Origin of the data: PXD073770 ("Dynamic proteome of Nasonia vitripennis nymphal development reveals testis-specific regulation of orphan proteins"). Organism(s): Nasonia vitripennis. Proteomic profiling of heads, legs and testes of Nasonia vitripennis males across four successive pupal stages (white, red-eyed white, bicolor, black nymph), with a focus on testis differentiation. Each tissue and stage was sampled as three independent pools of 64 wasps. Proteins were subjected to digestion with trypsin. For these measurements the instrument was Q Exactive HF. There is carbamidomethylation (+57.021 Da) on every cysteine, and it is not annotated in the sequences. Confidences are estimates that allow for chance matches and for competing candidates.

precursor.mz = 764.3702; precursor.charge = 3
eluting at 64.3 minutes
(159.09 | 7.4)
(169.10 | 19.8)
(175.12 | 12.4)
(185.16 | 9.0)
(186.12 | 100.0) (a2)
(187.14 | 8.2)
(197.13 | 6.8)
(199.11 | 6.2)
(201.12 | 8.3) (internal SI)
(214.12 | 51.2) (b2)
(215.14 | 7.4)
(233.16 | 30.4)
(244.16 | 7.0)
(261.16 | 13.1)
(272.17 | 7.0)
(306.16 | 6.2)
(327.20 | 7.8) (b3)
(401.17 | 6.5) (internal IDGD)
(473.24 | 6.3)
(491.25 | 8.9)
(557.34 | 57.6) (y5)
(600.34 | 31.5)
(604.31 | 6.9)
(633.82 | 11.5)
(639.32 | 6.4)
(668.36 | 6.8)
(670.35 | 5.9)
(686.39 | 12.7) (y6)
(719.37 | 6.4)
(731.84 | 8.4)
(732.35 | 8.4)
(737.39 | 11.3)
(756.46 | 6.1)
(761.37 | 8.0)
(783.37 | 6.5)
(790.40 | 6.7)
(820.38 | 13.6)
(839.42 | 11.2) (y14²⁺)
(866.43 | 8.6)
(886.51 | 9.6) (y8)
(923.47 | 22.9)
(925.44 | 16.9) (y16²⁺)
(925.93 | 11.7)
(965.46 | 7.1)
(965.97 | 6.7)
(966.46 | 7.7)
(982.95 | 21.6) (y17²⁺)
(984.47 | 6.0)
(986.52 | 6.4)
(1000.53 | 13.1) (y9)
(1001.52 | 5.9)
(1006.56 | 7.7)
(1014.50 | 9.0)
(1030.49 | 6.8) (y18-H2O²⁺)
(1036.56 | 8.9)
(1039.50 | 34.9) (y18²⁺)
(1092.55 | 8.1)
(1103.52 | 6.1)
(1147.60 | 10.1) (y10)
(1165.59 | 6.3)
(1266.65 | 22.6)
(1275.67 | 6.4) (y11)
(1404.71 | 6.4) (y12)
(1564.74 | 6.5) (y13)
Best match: NVIDGDLCEQFNSIEPGKQK
Probability: 99%
Molecular formula: C97H155N27O35S; Error: -0.5 ppm; Explained intensity: 46%; Bond coverage: 12 of 19; Protein match: Splicing factor 3B subunit 3 (A0A7M6URF9); Observed mass: 2290.089 Da; Order not shown by the fragments: N1-V2, G5-D6, S13-I14, P16-K20